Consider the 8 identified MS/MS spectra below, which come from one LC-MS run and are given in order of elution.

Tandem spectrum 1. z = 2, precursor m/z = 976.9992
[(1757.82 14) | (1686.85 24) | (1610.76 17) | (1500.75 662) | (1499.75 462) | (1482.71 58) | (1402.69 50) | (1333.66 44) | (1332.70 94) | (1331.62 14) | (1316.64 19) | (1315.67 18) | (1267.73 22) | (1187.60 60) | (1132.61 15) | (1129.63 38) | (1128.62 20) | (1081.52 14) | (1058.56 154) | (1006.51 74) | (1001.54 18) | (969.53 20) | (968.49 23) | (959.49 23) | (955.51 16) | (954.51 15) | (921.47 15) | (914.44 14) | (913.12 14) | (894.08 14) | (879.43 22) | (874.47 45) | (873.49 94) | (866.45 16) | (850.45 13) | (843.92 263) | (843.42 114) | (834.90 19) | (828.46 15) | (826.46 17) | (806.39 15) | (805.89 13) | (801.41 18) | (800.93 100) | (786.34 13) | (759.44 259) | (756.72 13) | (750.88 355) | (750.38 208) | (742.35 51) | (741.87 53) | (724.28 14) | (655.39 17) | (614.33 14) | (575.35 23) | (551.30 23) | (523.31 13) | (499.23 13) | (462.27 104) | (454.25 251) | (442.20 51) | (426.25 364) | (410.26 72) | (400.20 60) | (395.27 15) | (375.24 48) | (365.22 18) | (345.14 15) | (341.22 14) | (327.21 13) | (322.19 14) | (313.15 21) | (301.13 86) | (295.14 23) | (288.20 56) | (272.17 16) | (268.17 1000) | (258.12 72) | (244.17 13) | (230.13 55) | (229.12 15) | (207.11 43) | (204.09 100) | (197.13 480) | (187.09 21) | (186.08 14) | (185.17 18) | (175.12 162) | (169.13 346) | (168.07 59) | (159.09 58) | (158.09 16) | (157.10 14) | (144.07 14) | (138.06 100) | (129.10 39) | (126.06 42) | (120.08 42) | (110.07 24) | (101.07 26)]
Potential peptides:
- PVAWPSQEGQNPSLSSIR [99%]
Modified residues: none | Monoisotopic mass: 1951.9752 Da | Protein: Carbamoyl-phosphate synthase [ammonia], mitochondrial (CPS1, P31327) | Order not shown by the fragments: P1-V2, P12-S13
Ion assignments: 175.12 [y1], 288.20 [y2], 375.24 [y3], 462.27 [y4], 575.35 [y5], 759.44 [y7], 873.49 [y8], 1001.54 [y9], 1058.56 [y10], 1187.60 [y11], 1315.67 [y12], 1402.69 [y13], 1499.75 [y14], 750.38 [y14^2+], 843.42 [y15^2+], 197.13 [b2], 268.17 [b3], 454.25 [b4], 551.30 [b5], 158.09 [y1-17], 1482.71 [y14-17], 741.87 [y14-17^2+], 834.90 [y15-17^2+], 169.13 [a2], 426.25 [a4], 523.31 [a5], 968.49 [precursor-17^2+], 230.13 [int(AW-28)], 258.12 [int(AW)], 295.14 [int(PSQ-18)], 313.15 [int(PSQ)], 345.14 [int(SQE)], 442.20 [int(PSQE)], 101.07 [immonium Q], 159.09 [immonium W], 750.88 [y14^2+ M+1], 1500.75 [y14 M+1]

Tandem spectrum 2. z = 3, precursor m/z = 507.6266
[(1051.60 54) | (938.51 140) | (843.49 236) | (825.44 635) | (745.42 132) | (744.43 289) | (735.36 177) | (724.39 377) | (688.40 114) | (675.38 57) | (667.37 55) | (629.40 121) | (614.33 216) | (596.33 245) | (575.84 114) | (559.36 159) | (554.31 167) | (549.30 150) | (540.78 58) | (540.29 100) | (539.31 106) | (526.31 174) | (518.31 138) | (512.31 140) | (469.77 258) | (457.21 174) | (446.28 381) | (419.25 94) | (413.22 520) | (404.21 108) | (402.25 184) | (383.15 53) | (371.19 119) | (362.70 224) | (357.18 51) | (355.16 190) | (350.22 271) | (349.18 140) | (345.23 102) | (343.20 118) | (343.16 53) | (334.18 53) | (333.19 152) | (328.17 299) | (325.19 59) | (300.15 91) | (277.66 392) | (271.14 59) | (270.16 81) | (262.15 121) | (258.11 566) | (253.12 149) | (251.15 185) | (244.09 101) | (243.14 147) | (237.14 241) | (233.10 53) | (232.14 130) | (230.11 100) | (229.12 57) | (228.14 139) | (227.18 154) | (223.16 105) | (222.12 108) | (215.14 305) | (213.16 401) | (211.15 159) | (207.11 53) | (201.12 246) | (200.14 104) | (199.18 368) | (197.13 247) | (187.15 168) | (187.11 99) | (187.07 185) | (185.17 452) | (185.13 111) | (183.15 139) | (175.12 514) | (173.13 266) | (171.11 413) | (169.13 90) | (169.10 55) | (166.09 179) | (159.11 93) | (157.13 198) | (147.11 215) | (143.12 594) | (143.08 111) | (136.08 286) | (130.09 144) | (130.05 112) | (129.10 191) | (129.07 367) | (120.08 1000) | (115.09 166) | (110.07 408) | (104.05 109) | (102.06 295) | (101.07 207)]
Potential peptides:
- AGEIVLITGAGHGIGR [99%]
Modified residues: none | Monoisotopic mass: 1519.8471 Da | Protein: 17-beta-hydroxysteroid dehydrogenase 13 (HSD17B13, Q7Z5P4) | Order not shown by the fragments: A1-G2
Ion assignments: 175.12 [y1], 232.14 [y2], 345.23 [y3], 402.25 [y4], 539.31 [y5], 270.16 [y5^2+], 596.33 [y6], 667.37 [y7], 334.18 [y7^2+], 724.39 [y8], 362.70 [y8^2+], 825.44 [y9], 413.22 [y9^2+], 938.51 [y10], 469.77 [y10^2+], 1051.60 [y11], 526.31 [y11^2+], 575.84 [y12^2+], 129.07 [b2], 258.11 [b3], 371.19 [b4], 404.21 [y9-18^2+], 101.07 [a2], 230.11 [a3], 343.20 [a4], 228.14 [int(GIG)], 300.15 [int(GEI)], 102.06 [immonium E], 110.07 [immonium H]

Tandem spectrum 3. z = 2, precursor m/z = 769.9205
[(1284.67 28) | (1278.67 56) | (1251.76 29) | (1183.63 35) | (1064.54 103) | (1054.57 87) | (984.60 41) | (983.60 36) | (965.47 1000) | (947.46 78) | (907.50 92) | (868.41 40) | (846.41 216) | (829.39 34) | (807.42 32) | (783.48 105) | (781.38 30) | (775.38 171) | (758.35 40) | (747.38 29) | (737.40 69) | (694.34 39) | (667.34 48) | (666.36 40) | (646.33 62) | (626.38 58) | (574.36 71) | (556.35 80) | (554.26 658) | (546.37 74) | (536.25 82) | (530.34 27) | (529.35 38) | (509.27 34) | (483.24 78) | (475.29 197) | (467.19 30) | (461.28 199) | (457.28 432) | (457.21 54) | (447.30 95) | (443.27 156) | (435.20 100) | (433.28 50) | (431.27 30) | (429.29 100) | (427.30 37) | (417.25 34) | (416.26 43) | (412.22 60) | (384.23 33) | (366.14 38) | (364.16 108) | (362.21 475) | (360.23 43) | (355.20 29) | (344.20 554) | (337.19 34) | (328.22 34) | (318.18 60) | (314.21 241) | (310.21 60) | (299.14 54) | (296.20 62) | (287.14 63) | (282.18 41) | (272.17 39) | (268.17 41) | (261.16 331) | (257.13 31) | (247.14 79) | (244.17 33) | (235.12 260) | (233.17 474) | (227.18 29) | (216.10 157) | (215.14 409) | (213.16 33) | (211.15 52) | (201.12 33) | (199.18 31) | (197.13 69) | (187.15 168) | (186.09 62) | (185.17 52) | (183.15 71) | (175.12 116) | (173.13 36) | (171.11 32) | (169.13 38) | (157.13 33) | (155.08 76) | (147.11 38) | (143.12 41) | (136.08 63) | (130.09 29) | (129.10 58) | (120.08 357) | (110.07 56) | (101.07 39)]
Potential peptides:
- FITLVPSNLPHEAT [99%]
Modified residues: none | Monoisotopic mass: 1537.8140 Da | Protein: Cytochrome P450 2E1 (CYP2E1, P05181) | Order not shown by the fragments: F1-I2, H11-T14
Ion assignments: 457.21 [y4], 554.26 [y5], 667.34 [y6], 781.38 [y7], 868.41 [y8], 965.47 [y9], 483.24 [y9^2+], 1064.54 [y10], 1278.67 [y12], 261.16 [b2], 362.21 [b3], 475.29 [b4], 574.36 [b5], 536.25 [y5-18], 947.46 [y9-18], 344.20 [b3-18], 457.28 [b4-18], 556.35 [b5-18], 666.36 [b12-17^2+], 233.17 [a2], 447.30 [a4], 546.37 [a5], 169.13 [int(VP-28)], 183.15 [int(LP-28)], 185.17 [int(LV-28)], 187.15 [int(IT-28)], 197.13 [int(VP)], 211.15 [int(LP)], 213.16 [int(LV)], 215.14 [int(IT)], 235.12 [int(PH)], 296.20 [int(TLV-18)], 299.14 [int(PSN)], 310.21 [int(LVP)], 314.21 [int(TLV)], 328.22 [int(ITL)], 364.16 [int(PHE)], 427.30 [int(ITLV)], 435.20 [int(PHEA)], 509.27 [int(PSNLP)], 646.33 [int(PSNLPH)], 110.07 [immonium H], 120.08 [immonium F]
Likely co-fragmented peptide: SQAPGISLPGVLVGNK, charge 2, m/z 768.95; its peaks: 147.11 [y1], 216.10 [b2], 287.14 [b3], 318.18 [y3], 783.48 [y8], 983.60 [y10]

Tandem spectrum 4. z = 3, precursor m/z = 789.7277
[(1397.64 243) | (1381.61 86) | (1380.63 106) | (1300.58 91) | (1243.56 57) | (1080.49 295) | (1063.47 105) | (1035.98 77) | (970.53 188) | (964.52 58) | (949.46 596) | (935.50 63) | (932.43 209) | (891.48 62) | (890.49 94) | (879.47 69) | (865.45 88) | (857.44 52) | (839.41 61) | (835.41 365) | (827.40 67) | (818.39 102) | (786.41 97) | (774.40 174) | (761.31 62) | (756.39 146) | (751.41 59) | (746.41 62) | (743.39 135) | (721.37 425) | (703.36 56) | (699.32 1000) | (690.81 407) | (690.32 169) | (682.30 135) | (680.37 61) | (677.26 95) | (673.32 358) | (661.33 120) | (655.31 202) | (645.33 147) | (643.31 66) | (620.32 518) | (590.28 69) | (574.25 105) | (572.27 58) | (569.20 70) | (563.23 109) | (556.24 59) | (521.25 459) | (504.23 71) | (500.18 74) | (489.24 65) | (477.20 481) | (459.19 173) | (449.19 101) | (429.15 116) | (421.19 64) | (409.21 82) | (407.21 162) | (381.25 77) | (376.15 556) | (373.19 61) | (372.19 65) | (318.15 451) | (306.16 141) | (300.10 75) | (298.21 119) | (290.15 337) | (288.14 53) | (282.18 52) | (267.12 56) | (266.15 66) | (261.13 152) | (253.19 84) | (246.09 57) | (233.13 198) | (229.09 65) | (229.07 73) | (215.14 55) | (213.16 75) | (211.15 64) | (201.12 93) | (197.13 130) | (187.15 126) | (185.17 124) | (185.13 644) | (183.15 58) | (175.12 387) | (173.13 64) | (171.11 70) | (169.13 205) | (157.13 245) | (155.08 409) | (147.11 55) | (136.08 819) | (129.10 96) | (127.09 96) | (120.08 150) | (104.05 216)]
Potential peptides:
- LALPYDTPVPGYMNNTVNTMR [99%]
Modified residues: none | Monoisotopic mass: 2366.1399 Da | Protein: Glycogen phosphorylase, liver form (PYGL, P06737) | Order not shown by the fragments: L1-A2, P4-T7, P8-V9
Ion assignments: 175.12 [y1], 306.16 [y2], 407.21 [y3], 521.25 [y4], 620.32 [y5], 721.37 [y6], 835.41 [y7], 949.46 [y8], 1080.49 [y9], 1243.56 [y10], 1300.58 [y11], 1397.64 [y12], 699.32 [y12^2+], 185.13 [b2], 298.21 [b3], 774.40 [b7], 970.53 [b9], 504.23 [y4-17], 703.36 [y6-18], 818.39 [y7-17], 409.21 [y7-18^2+], 932.43 [y8-17], 1063.47 [y9-17], 690.32 [y12-18^2+], 690.81 [y12-17^2+], 756.39 [b7-18], 157.13 [a2], 127.09 [int(PG-28)], 155.08 [int(PG)], 169.13 [int(PV-28)], 173.13 [int(TV-28)], 183.15 [int(LP-28)], 197.13 [int(PV)], 201.12 [int(TV)], 211.15 [int(LP)], 229.09 [int(NN)], 233.13 [int(PY-28)], 246.09 [int(MN)], 261.13 [int(PY)], 282.18 [int(ALP)], 318.15 [int(PGY)], 376.15 [int(PYD)], 449.19 [int(PGYM)], 477.20 [int(PYDT)], 489.24 [int(LPYD)], 563.23 [int(PGYMN)], 574.25 [int(PYDTP)], 673.32 [int(PYDTPV)], 104.05 [immonium M], 136.08 [immonium Y]

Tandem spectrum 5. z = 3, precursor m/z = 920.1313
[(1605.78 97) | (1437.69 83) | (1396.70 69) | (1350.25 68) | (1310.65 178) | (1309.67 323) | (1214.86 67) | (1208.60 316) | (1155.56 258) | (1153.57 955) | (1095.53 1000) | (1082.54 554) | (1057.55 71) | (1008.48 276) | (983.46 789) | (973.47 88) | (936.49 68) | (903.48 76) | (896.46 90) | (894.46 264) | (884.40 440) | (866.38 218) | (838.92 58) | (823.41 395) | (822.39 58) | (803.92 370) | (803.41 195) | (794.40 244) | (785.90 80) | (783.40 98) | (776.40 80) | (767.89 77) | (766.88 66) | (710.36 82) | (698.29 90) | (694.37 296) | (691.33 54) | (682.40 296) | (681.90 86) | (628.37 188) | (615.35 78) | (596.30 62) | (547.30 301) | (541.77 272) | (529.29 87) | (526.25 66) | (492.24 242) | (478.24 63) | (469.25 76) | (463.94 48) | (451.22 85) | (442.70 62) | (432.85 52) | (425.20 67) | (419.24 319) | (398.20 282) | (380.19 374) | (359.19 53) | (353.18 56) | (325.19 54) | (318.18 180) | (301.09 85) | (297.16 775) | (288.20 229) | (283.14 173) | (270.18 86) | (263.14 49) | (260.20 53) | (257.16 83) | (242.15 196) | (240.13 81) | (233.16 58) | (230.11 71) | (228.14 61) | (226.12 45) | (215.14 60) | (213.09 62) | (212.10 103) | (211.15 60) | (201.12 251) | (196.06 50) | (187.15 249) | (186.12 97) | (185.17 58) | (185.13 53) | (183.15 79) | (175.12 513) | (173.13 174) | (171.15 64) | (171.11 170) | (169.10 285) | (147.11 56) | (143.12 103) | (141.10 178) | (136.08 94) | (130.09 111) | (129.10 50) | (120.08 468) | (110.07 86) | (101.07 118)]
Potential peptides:
- MGVHTGDSVVVAPAQTLSNAEFQMLR [99%]
Modified residues: none | Monoisotopic mass: 2757.3578 Da | Protein: Carbamoyl-phosphate synthase [ammonia], mitochondrial (CPS1, P31327) | Order not shown by the fragments: M1-H4, G6-D7, S8-V9, P13-A14
Ion assignments: 175.12 [y1], 288.20 [y2], 419.24 [y3], 547.30 [y4], 694.37 [y5], 823.41 [y6], 894.46 [y7], 1008.48 [y8], 1095.53 [y9], 1208.60 [y10], 1309.67 [y11], 1437.69 [y12], 1605.78 [y14], 803.41 [y14^2+], 838.92 [y15^2+], 425.20 [b4], 526.25 [b5], 698.29 [b7], 884.40 [b9], 442.70 [b9^2+], 983.46 [b10], 492.24 [b10^2+], 1082.54 [b11], 541.77 [b11^2+], 1153.57 [b12], 529.29 [y4-18], 596.30 [y10-17^2+], 710.36 [y12-18^2+], 794.40 [y14-18^2+], 866.38 [b9-18], 766.88 [b16-18^2+], 141.10 [int(AP-28)], 143.12 [int(VA-28)], 169.10 [int(AP)], 171.11 [int(VA)], 173.13 [int(LS-28)], 187.15 [int(TL-28)], 201.12 [int(LS)], 212.10 [int(QT-18)], 215.14 [int(TL)], 230.11 [int(QT)], 240.13 [int(APA)], 270.18 [int(VVA)], 297.16 [int(PAQ)], 398.20 [int(PAQT)], 101.07 [immonium Q], 110.07 [immonium H], 120.08 [immonium F], 803.92 [y14^2+ M+1]

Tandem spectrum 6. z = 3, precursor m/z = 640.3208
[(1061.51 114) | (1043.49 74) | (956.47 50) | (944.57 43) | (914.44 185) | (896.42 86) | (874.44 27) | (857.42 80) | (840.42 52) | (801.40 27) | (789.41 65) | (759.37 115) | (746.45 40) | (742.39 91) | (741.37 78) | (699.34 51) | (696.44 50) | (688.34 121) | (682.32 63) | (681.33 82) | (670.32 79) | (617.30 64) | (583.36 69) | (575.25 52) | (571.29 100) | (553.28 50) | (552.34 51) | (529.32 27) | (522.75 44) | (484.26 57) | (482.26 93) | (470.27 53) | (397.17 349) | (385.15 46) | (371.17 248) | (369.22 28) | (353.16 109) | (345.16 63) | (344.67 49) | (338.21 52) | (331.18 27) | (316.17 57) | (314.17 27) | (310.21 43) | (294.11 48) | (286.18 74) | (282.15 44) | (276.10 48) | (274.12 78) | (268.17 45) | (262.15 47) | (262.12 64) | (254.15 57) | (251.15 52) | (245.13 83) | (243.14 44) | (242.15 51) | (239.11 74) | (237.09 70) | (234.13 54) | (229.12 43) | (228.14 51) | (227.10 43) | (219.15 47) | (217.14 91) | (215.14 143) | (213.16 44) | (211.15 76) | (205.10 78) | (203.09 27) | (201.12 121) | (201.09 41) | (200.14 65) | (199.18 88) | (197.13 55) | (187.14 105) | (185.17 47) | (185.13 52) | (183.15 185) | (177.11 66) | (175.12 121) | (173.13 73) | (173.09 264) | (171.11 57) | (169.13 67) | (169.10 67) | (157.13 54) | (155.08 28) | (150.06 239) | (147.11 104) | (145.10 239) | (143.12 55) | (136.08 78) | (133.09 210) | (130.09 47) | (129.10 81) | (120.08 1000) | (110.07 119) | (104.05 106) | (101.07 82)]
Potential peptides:
- TAIEAMAAVFGGTQSLHTN [99%]
Modified residues: none | Monoisotopic mass: 1917.9255 Da | Protein: Methylmalonyl-CoA mutase, mitochondrial (MMUT, P22033) | Order not shown by the fragments: T1-A2, E4-M6, G12-T13, H17-N19
Ion assignments: 371.17 [y3], 484.26 [y4], 571.29 [y5], 699.34 [y6], 857.42 [y8], 914.44 [y9], 1061.51 [y10], 173.09 [b2], 286.18 [b3], 617.30 [b6], 688.34 [b7], 759.37 [b8], 353.16 [y3-18], 553.28 [y5-18], 681.33 [y6-18], 682.32 [y6-17], 896.42 [y9-18], 1043.49 [y10-18], 155.08 [b2-18], 268.17 [b3-18], 670.32 [b7-18], 741.37 [b8-18], 840.42 [b9-18], 145.10 [a2], 143.12 [int(AV-28)], 157.13 [int(AI-28)], 171.11 [int(AV)], 173.13 [int(SL-28)], 185.13 [int(AI)], 201.09 [int(EA)], 201.12 [int(SL)], 203.09 [int(AM)], 205.10 [int(FG)], 215.14 [int(IE-28)], 239.11 [int(HT)], 242.15 [int(AAV)], 243.14 [int(IE)], 251.15 [int(LH)], 262.12 [int(FGG)], 274.12 [int(AMA)], 314.17 [int(AIE)], 345.16 [int(AMAA)], 101.07 [immonium Q], 104.05 [immonium M], 110.07 [immonium H], 120.08 [immonium F]

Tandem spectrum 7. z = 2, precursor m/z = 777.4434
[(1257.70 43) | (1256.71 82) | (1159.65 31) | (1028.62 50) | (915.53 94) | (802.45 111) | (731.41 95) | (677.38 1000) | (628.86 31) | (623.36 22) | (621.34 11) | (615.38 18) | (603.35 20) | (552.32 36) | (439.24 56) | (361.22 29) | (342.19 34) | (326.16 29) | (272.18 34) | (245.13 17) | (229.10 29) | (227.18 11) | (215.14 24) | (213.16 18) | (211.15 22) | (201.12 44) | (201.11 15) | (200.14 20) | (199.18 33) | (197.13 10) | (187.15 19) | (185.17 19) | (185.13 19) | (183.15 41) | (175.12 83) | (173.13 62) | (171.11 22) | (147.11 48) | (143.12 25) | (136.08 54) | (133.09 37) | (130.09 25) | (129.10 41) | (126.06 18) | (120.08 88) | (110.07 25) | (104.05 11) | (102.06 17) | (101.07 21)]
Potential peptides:
- SLPPMLLAGALESVR [99%]
Modified residues: none | Monoisotopic mass: 1552.8647 Da | Protein: 5-aminolevulinate synthase, non-specific, mitochondrial (ALAS1, P13196) | Order not shown by the fragments: S1-L2, G9-A10, L11-E12, S13-V14
Ion assignments: 175.12 [y1], 361.22 [y3], 603.35 [y5], 731.41 [y7], 802.45 [y8], 915.53 [y9], 1028.62 [y10], 1159.65 [y11], 1256.71 [y12], 628.86 [y12^2+], 677.38 [y13^2+], 201.12 [b2], 621.34 [b6-18], 173.13 [a2], 183.15 [int(LP-28)], 185.13 [int(LA)], 199.18 [int(LL-28)], 201.11 [int(PM-28)], 211.15 [int(LP)], 227.18 [int(LL)], 229.10 [int(PM)], 245.13 [int(ML)], 326.16 [int(PPM)], 342.19 [int(PML)], 439.24 [int(LPPM)], 552.32 [int(PPMLL)], 623.36 [int(PPMLLA)], 102.06 [immonium E], 104.05 [immonium M]

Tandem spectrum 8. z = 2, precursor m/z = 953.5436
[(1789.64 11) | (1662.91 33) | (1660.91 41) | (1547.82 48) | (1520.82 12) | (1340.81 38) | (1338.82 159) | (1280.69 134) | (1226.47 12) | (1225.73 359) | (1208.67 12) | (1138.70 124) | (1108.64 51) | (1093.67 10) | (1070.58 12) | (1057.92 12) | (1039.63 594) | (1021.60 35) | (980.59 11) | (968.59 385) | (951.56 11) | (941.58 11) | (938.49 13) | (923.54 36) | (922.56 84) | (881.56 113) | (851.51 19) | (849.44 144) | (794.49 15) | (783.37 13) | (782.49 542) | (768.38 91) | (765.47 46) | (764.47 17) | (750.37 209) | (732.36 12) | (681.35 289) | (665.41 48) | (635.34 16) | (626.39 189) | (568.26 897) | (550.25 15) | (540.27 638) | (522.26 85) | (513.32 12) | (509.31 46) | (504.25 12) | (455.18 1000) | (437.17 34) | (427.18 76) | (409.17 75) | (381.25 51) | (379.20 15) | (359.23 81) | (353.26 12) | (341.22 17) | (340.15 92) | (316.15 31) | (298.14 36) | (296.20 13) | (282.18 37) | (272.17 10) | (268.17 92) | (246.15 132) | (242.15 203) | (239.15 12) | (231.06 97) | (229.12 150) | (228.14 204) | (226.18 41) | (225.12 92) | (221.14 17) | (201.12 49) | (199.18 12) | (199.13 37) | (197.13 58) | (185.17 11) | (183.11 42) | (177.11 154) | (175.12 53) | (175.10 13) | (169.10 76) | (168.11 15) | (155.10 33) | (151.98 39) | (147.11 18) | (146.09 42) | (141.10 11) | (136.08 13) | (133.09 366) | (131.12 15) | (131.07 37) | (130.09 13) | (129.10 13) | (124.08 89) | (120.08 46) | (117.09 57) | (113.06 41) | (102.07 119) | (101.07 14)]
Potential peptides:
- (-17.03)-QIDDILSVASVRPAVLQV [99%]
Modified residues: cyclisation to pyroglutamate on the N-terminus | Monoisotopic mass: 1905.0571 Da | Protein: Aldo-keto reductase family 1 member A1 (AKR1A1, P14550) | Order not shown by the fragments: Q1-I2, P13-V15, Q17-V18
Ion assignments: 246.15 [y2], 359.23 [y3], 626.39 [y6], 782.49 [y7], 881.56 [y8], 968.59 [y9], 1039.63 [y10], 1138.70 [y11], 1225.73 [y12], 1338.82 [y13], 225.12 [b2], 340.15 [b3], 455.18 [b4], 568.26 [b5], 681.35 [b6], 768.38 [b7], 938.49 [b9], 1280.69 [b12], 228.14 [y2-18], 229.12 [y2-17], 341.22 [y3-18], 765.47 [y7-17], 951.56 [y9-17], 437.17 [b4-18], 550.25 [b5-18], 750.37 [b7-18], 849.44 [b8-18], 197.13 [a2], 427.18 [a4], 540.27 [a5], 141.10 [int(PA-28)], 169.10 [int(PA)], 183.11 [int(LS-18)], 201.12 [int(LS)], 231.06 [int(DD)], 242.15 [int(LQ)], 268.17 [int(PAV)], 381.25 [int(PAVL)], 509.31 [int(PAVLQ)], 101.07 [immonium Q]

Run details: Source organism: Homo sapiens. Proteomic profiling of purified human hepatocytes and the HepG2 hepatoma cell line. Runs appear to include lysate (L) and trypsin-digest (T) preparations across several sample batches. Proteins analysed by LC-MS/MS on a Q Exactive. Note that fragmentation was by HCD.